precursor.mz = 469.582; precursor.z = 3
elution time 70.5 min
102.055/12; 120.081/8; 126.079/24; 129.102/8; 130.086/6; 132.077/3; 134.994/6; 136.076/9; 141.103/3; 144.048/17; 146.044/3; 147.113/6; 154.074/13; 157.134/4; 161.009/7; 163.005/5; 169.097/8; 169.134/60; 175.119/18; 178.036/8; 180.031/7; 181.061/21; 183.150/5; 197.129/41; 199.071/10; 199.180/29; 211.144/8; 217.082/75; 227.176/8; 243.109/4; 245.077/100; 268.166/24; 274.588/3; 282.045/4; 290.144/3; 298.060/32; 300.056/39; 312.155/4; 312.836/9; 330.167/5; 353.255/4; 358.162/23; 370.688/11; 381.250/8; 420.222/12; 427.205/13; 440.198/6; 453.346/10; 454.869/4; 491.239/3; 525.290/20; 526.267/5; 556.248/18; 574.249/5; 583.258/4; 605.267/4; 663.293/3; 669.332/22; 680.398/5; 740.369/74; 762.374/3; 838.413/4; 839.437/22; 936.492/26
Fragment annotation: {"y1 +R": 175.12, "y2 +D": 290.14, "y3 +H": 427.21, "y4 +E": 556.25, "y5 +I": 669.33, "y6 +A": 740.37, "y6^2": 370.69, "y7 +V": 839.44, "y7^2": 420.22, "y8 +P": 936.49, "y9^2 +I": 525.29, "b2 +DE": 245.08, "b3 +I": 358.16, "a2": 217.08, "a3": 330.17, "int PV-CO": 169.13, "int IP-CO": 183.15, "int PV": 197.13, "int II-CO": 199.18, "int IP": 211.14, "int II": 227.18, "int PVA": 268.17, "int IPVA": 381.25, "immonium E": 102.06}
Interpretation: DEIIPVAIEHDR
Posterior probability: 99%
Formula: C61H99N17O21; Calculated mass: 1405.7201 Da; Matched intensity: 65%; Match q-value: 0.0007; Source protein: Medium-chain specific acyl-CoA dehydrogenase, mitochondrial (WBGene00095428, A0A454XRX1); Residues: 40-51; Species: Pristionchus pacificus

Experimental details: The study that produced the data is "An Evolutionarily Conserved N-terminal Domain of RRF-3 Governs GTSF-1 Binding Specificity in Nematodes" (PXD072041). Species listed for the study: Caenorhabditis briggsae and Pristionchus pacificus. Gravid adult lysate immunoprecipitation; short SDS-PAGE run, in-gel trypsin digestion, StageTip desalting; nano-LC C18 94 min gradient on Q Exactive Plus, top 10 data-dependent acquisition, label-free quantification with MaxQuant. Experimental condition: material: whole animals (gravid adults); genotype: wild type; treatment: IgG control (rabbit IgG); time: adult; extract: immunoprecipitation. The digest was prepared with trypsin. Tandem mass spectra were obtained on Q Exactive Plus by means of HCD fragmentation.